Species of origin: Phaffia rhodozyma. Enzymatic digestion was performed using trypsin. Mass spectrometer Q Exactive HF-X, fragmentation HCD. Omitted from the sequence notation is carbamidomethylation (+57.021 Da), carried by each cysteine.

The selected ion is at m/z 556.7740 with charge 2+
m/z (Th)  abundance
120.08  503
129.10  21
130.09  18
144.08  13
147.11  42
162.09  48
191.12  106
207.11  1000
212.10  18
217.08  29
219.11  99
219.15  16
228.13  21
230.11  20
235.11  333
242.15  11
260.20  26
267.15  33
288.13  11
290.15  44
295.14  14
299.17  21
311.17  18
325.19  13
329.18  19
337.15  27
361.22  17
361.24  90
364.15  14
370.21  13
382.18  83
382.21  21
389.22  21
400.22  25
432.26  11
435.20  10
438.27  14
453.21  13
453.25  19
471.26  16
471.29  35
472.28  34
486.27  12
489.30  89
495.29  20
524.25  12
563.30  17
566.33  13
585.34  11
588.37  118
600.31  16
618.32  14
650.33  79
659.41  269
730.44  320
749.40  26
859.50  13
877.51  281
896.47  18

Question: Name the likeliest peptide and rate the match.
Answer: TDFVSMVTGR, probability 99%

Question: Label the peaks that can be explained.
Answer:
ion	m/z
immonium F	120.08
b2	217.08
b3	364.15
y4	432.26
y5	563.30
y6	650.33
y7	749.40
y8	896.47
Probably mixed in: SFFAAVQTLK [z=2] - y1 147.11, b2 235.11, y2 260.20, y3 361.24, b3 382.18, b4 453.21, y4 489.30, b5 524.25, y5 588.37, y6 659.41, y7 730.44, y8 877.51